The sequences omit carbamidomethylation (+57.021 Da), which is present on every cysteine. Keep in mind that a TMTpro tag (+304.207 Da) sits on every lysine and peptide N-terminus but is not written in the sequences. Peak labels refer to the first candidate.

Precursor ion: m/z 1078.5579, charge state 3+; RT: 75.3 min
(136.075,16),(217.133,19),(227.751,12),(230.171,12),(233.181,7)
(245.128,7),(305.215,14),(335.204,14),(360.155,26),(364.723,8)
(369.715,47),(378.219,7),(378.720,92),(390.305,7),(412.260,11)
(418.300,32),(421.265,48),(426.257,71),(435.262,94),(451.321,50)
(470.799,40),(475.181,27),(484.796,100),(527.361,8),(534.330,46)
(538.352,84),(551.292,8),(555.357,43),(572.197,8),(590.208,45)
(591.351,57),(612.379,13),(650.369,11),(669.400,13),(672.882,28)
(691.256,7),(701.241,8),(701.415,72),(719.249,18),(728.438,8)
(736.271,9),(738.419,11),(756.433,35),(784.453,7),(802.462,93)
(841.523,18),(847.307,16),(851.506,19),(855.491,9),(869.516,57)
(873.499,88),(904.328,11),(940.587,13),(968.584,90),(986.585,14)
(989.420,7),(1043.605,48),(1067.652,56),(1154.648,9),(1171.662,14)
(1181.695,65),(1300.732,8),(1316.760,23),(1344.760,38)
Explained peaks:
| m/z | ion |
|---|---|
| 451.321 | y1 +K |
| 538.352 | y2 +S |
| 701.415 | y3 +Y |
| 802.462 | y4 +T |
| 873.499 | y5 +A |
| 986.585 | y6 +L |
| 1043.605 | y7 +G |
| 1171.662 | y8 +Q |
| 418.300 | b1 +L |
| 555.357 | b2 +H |
| 612.379 | b3 +G |
| 669.400 | b4 +G |
| 335.204 | b4^2 |
| 756.433 | b5 +S |
| 378.720 | b5^2 |
| 869.516 | b6 +L |
| 435.262 | b6^2 |
| 968.584 | b7 +V |
| 484.796 | b7^2 |
| 1067.652 | b8 +V |
| 534.330 | b8^2 |
| 1181.695 | b9 +N |
| 591.351 | b9^2 |
| 1344.760 | b10 +Y |
| 672.882 | b10^2 |
| 784.453 | y4-H2O |
| 855.491 | y5-H2O |
| 1154.648 | y8-NH3 |
| 738.419 | b5-H2O |
| 369.715 | b5-H2O^2 |
| 851.506 | b6-H2O |
| 426.257 | b6-H2O^2 |
| 390.305 | a1 |
| 527.361 | a2 |
| 728.438 | a5 |
| 841.523 | a6 |
| 940.587 | a7 |
| 1316.760 | a10 |
| 217.133 | int(PF-CO) |
| 245.128 | int(PF) |
| 360.155 | int(PFD) |
| 475.181 | int(PFDD) |
| 590.208 | int(PFDDD) |
| 719.249 | int(PFDDDE) |
| 136.075 | Imm-Y |
| 305.215 | whole tag |
Putative peptide: LHGGSLVVNYPFDDDEQGLATYSK (0.99)
Modifications: only the fixed ones; Formula: C133[13C]14H223N31[15N]4O46; Precursor mass error: -0.6 ppm; Explained intensity: 88%; Bonds covered: 18 of 23; Protein: Carboxypeptidase D (CPD, O75976); Protein positions: 670-693; Organism: Homo sapiens

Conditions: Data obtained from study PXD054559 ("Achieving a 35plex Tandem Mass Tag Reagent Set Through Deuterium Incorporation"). The sample comes from Homo sapiens. Sample details: material: cells. The enzyme used for digestion was trypsin. Fragmentation was carried out by HCD.